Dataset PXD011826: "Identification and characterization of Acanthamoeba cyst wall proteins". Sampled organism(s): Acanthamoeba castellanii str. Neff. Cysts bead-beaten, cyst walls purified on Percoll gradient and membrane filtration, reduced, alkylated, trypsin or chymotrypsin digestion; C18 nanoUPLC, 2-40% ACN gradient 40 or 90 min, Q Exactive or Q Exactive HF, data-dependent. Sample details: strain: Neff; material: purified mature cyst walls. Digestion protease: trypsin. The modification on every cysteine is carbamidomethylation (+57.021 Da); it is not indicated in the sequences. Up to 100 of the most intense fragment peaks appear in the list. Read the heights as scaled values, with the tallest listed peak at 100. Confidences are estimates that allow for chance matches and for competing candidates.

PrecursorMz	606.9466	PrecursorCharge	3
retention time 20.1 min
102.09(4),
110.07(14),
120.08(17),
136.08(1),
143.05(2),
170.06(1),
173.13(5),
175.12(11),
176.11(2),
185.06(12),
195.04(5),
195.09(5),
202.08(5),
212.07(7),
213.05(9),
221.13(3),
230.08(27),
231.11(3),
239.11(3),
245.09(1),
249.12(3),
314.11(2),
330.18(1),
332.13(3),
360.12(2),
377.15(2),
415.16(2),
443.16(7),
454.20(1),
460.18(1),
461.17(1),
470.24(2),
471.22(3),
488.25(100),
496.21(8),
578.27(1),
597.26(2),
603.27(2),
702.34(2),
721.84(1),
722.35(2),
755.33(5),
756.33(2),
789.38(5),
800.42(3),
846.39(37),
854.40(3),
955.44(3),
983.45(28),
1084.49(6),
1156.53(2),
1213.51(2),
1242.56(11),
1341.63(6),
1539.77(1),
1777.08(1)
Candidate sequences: {"DNFTVSATHGSVDPSER": "secure, 99%"}
Calculated monoisotopic mass: 1817.8180 Da
Precursor error: -0.0 ppm
Backbone bonds with an ion: 13 of 16
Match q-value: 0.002
Neutral mass: 1817.818 Da
Labelled peaks: {"imm H": 110.07, "imm F": 120.08, "y1": 175.12, "internal-HG": 195.09, "a2": 202.08, "b2-H2O": 212.07, "b2-NH3": 213.05, "internal-FT-CO": 221.13, "b2": 230.08, "internal-FT-H2O": 231.11, "internal-TH": 239.11, "internal-FT": 249.12, "b3-NH3": 360.12, "b3": 377.15, "b4-H2O": 460.18, "b4-NH3": 461.17, "y4-H2O": 470.24, "y4-NH3": 471.22, "y4": 488.25, "y11++": 578.27, "y5": 603.27, "y6": 702.34, "y14++": 721.84, "y7": 789.38, "y8": 846.39, "b9-H2O": 955.44, "y9": 983.45, "y10": 1084.49, "y12": 1242.56, "y13": 1341.63}